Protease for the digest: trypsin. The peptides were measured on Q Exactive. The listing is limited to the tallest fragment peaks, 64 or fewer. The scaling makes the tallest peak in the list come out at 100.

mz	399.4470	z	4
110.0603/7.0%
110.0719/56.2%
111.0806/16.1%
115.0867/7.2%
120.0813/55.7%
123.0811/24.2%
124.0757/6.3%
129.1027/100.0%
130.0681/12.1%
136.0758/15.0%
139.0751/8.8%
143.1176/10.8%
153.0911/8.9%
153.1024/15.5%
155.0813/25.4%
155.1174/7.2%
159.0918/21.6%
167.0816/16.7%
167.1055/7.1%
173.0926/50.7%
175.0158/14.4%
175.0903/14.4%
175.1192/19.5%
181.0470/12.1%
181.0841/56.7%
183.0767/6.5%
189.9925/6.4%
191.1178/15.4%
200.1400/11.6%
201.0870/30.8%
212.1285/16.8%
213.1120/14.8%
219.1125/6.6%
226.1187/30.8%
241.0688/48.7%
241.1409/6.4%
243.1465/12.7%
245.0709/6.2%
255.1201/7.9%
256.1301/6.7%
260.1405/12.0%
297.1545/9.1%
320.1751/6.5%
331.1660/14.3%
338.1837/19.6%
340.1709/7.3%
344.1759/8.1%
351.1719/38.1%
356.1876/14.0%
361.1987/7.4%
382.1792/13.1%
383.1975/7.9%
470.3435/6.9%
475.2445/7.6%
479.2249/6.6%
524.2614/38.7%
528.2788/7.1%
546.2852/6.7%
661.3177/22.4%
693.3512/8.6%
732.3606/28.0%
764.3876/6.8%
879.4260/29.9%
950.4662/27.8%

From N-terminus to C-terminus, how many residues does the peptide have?
It has 13 residues.

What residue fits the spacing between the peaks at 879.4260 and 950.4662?
gap=71.0402; residue=alanine (A); residue mass=71.0371

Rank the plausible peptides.
MAEANKAFAHYRW, 0.99

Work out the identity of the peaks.
110.0719  imm. H
120.0813  imm. F
136.0758  imm. Y
159.0918  imm. W
175.0903  a2
331.1660  y4^2
344.1759  y2-NH3
361.1987  y2
524.2614  y3
661.3177  y4
732.3606  y5
879.4260  y6
950.4662  y7